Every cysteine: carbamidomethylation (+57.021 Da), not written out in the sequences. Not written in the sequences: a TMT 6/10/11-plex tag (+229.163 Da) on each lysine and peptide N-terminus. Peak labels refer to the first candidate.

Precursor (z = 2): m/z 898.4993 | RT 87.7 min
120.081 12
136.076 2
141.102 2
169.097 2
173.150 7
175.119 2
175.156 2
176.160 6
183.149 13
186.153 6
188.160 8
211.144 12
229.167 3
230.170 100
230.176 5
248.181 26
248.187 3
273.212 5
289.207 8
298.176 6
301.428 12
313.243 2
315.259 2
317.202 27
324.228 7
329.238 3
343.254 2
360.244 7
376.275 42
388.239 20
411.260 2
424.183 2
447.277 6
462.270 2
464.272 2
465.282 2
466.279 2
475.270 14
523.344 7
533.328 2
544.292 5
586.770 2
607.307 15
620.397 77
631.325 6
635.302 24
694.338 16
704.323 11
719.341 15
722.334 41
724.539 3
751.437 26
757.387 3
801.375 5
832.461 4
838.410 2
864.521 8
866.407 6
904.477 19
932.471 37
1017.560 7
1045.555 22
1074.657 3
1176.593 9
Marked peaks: 376.275 y1, 523.344 y2, 620.397 y3, 751.437 y4, 864.521 y5, 1074.657 y7, 317.202 b1, 388.239 b2, 475.270 b3, 635.302 b4, 722.334 b5, 932.471 b7, 1045.555 b8, 1176.593 b9, 704.323 b5-H2O, 801.375 b6-H2O, 289.207 a1, 360.244 a2, 447.277 a3, 607.307 a4, 694.338 a5, 904.477 a7, 1017.560 a8, 183.149 internal PI-CO, 211.144 internal PI, 298.176 internal SPI, 324.228 internal PII, 411.260 internal SPII, 120.081 imm(F), 230.170 cleaved tag
Hits:
#1 SASCSPIIMPFK, firm
Modified residues: only the fixed ones | Chemical formula: C75[13C]8H136N16[15N]2O21S2 | Error: +3.5 ppm | From protein: Isoform 2 of Ensconsin (Map7, O88735-2) | Measured neutral mass: 1794.984 Da | Order not fixed by the main ion series: P6-I7

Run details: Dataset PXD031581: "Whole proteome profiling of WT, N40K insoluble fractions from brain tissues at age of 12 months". This sample is of Mus musculus origin. The sample: run type: fraction series; material: hippocampus; time: 12 months of age; extract: RIPA-insoluble fraction (8 M urea, 2% SDS); tmt mix: wild type and N40K transgenic; fraction: 28. Proteolysis: trypsin. Spectra were acquired by HCD fragmentation; the instrument was Q Exactive HF.